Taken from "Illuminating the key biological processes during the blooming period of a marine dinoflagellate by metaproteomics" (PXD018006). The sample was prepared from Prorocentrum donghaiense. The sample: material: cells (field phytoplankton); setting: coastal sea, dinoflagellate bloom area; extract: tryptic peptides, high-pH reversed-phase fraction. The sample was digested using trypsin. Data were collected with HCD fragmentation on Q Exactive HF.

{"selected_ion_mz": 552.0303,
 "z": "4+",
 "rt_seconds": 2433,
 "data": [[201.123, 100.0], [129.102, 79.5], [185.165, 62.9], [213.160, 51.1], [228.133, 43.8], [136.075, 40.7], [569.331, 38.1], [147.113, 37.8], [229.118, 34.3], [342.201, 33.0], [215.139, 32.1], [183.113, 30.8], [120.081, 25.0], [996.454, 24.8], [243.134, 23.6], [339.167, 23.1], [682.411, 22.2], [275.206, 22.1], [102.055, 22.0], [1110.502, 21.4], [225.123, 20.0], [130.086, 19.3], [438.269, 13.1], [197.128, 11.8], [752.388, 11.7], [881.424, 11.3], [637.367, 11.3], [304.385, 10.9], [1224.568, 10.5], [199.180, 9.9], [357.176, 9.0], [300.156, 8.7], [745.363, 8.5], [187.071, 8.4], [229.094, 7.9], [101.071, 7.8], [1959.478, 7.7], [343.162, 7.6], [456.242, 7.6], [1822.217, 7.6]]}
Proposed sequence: VLELNLADLNNDEDQAYKK, probability 0.99
Precursor error: -1.8 ppm | Backbone bonds with an ion: 13 of 18 | Measured neutral mass: 2204.092 Da
Peak labels: 101.07 is Imm-Q; 102.06 is Imm-E; 129.10 is y1-H2O; 130.09 is y1-NH3; 136.08 is Imm-Y; 147.11 is y1; 185.17 is a2; 187.07 is internal AD; 201.12 is internal DL-CO; 213.16 is b2; 215.14 is internal LE-CO; 225.12 is internal LE-H2O; 228.13 is internal LN; 229.09 is internal NN; 229.12 is internal DL; 243.13 is internal LE; 275.21 is y2; 300.16 is internal LAD; 339.17 is internal ELN-H2O; 342.20 is b3; 343.16 is internal DLN; 357.18 is internal ELN; 438.27 is y3; 569.33 is b5; 637.37 is y5; 682.41 is b6; 752.39 is y6; 881.42 is y7; 996.45 is y8; 1110.50 is y9; 1224.57 is y10